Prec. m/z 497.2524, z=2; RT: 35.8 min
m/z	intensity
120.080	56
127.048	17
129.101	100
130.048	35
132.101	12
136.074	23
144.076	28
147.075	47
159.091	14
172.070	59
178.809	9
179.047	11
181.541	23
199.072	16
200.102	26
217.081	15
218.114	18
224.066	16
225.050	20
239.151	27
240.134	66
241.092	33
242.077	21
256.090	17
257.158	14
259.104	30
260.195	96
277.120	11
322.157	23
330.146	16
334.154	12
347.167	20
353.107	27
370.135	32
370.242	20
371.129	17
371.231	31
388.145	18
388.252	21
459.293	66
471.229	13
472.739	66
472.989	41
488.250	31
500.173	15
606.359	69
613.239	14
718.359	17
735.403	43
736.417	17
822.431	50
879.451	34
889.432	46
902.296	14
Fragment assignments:
* 132.101 = y1 +L
* 260.195 = y2 +K
* 388.252 = y3 +Q
* 459.293 = y4 +A
* 606.359 = y5 +F
* 735.403 = y6 +E
* 822.431 = y7 +S
* 879.451 = y8 +G
* 172.070 = b2 +NG
* 259.104 = b3 +S
* 388.145 = b4 +E
* 370.242 = y3-H2O
* 371.231 = y3-NH3
* 241.092 = b3-H2O
* 242.077 = b3-NH3
* 370.135 = b4-H2O
* 144.076 = a2
* 488.250 = precursor-H2O++
* 199.072 = int SE-H2O
* 200.102 = int AQ
* 217.081 = int SE
* 257.158 = int QK
* 347.167 = int FAQ
* 120.080 = imm(F)
Assignment: NGSEFAQKL (high)
Molecular formula: C43H68N12O15 | Theoretical neutral mass: 992.4927 Da | Precursor mass error: -2.5 ppm | Bonds covered: 8 of 8 | From protein: Extracellular glycoprotein lacritin (LACRT, Q9GZZ8) | Organism: Homo sapiens | Observed mass: 992.490 Da | Residues the ladder does not order: none

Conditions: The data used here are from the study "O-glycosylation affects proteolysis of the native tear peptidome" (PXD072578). The sample is from Homo sapiens. Sample details: material: tear fluid; extract: endogenous peptides (10 kDa filtrate). Peptides analyzed as is, no protease digest. Setup: Orbitrap Eclipse, HCD.